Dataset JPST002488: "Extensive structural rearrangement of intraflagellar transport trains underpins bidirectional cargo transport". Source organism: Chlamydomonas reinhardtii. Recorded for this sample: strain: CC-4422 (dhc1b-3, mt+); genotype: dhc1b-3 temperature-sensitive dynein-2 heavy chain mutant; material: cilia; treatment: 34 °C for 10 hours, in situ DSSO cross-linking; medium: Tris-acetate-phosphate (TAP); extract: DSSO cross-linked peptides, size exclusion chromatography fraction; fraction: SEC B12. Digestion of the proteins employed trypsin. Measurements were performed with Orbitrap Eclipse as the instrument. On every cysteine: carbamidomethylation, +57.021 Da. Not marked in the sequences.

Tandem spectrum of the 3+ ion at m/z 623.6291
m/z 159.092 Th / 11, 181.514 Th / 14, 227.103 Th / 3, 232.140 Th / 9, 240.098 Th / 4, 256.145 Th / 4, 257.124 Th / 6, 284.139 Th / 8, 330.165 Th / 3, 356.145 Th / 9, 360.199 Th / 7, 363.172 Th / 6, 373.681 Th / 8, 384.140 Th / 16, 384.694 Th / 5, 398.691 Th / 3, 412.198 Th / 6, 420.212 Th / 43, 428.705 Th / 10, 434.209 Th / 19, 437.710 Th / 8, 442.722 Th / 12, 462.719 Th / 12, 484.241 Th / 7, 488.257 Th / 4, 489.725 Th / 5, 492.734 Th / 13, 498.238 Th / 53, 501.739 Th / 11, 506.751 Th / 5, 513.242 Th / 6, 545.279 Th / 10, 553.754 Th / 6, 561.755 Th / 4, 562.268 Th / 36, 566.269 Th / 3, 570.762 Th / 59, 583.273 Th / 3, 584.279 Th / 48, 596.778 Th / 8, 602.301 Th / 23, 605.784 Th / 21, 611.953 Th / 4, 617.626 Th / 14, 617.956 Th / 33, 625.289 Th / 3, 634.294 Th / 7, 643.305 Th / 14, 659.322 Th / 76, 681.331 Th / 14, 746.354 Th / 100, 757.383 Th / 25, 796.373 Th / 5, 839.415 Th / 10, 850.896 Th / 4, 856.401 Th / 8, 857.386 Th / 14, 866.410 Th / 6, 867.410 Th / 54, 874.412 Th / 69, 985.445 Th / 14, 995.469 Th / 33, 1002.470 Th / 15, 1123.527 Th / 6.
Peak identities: 232.140 y(2) +GR, 360.199 y(3) +Q, 488.257 y(4) +Q, 545.279 y(5) +G, 602.301 y(6) +G, 659.322 y(7) +G, 330.165 y(7)++, 746.354 y(8) +S, 373.681 y(8)++, 874.412 y(9) +Q, 437.710 y(9)++, 1002.470 y(10) +Q, 501.739 y(10)++, 643.305 y(12)++ +PW, 850.896 y(16)++, 584.279 b(6), 681.331 b(7) +P, 867.410 b(8) +W, 434.209 b(8)++, 995.469 b(9) +Q, 498.238 b(9)++, 1123.527 b(10) +Q, 562.268 b(10)++, 605.784 b(11)++ +S, 634.294 b(12)++ +G, 856.401 y(9)-H2O, 857.386 y(9)-NH3, 428.705 y(9)-H2O++, 985.445 y(10)-NH3, 492.734 y(10)-H2O++, 566.269 b(6)-H2O, 489.725 b(9)-NH3++, 553.754 b(10)-NH3++, 596.778 b(11)-H2O++, 625.289 b(12)-H2O++, 839.415 a(8), 617.626 precursor-H2O+++, 617.956 precursor-NH3+++, 256.145 int PW-CO, 257.124 int QQ, 284.139 int PW, 412.198 int PWQ, 513.242 int PSRGD, 159.092 imm W
ID: APSRGDPWQQSGGGQQGR 0.99
Modified residues: none
Molecular formula: C76H117N29O27
Matched intensity: 77%
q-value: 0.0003